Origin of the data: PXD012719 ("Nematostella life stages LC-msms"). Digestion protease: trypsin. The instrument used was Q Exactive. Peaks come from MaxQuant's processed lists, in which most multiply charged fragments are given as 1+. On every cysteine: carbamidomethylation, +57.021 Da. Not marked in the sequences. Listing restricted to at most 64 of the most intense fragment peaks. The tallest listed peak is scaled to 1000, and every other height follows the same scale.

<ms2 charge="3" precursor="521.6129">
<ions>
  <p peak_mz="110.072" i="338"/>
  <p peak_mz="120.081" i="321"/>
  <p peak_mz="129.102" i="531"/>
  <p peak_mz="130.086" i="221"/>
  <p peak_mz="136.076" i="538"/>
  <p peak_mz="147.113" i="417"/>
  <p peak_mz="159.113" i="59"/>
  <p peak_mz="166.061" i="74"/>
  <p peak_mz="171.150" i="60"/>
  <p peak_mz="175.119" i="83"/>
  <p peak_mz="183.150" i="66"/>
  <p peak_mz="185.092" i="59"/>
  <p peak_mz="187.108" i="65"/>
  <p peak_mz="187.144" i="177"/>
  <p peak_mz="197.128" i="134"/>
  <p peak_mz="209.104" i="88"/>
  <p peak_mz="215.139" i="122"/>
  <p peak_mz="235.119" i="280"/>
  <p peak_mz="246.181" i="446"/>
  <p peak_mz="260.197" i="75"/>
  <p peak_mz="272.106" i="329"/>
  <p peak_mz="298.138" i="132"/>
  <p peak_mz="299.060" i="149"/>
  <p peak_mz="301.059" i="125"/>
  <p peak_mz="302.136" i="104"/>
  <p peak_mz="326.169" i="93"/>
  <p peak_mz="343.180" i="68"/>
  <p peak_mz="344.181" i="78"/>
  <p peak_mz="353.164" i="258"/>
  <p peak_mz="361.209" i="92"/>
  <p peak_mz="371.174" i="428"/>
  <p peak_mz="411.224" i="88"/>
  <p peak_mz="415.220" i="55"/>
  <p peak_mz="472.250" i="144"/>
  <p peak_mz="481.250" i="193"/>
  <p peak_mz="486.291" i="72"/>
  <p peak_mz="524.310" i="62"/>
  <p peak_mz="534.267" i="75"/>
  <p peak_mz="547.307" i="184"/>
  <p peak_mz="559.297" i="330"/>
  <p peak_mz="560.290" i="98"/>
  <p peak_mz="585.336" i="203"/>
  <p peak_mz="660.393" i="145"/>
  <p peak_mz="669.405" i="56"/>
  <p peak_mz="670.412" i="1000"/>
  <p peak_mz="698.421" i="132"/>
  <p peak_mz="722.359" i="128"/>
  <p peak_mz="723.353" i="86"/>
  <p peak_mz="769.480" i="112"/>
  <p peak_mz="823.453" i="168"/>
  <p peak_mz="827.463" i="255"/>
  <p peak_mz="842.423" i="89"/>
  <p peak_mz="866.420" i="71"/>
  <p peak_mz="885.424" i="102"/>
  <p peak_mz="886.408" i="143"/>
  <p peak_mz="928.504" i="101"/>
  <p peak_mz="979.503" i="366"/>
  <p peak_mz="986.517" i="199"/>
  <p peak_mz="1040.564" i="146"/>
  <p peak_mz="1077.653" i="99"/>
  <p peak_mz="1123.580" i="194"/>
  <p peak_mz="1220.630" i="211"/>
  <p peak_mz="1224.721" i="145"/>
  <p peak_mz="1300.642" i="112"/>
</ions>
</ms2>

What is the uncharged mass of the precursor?
Take the m/z, subtract 1.00728, multiply what remains by 3, and you get 1561.817 Da.

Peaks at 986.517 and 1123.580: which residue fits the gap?
gap=137.063; residue=histidine (H); residue mass=137.059

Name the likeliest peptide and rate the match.
QTIPHYYLSVDVK (confidence 99%)

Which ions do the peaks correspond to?
136.08 (immonium Y) | 129.10 (y1-H2O) | 246.18 (y2) | 147.11 (y1) | 110.07 (immonium H) | 559.30 (b5-H2O) | 130.09 (y1-NH3) | 1220.63 (y10) | 986.52 (y8) | 1123.58 (y9) | 547.31 (y5) | 823.45 (y7) | 660.39 (y6) | 886.41 (b7-NH3) | 722.36 (b6-H2O) | 302.14 (internal SVD) | 885.42 (b7-H2O) | 560.29 (b5-NH3) | 326.17 (b3-NH3) | 361.21 (y3) | 723.35 (b6-NH3) | 344.18 (y3-NH3) | 415.22 (internal LSVD)

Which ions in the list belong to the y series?
y1, y2, y3, y5, y6, y7, y8, y9 and y10.

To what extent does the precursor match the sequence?
Calculated m/z 521.6120 implies an error of +1.8 ppm.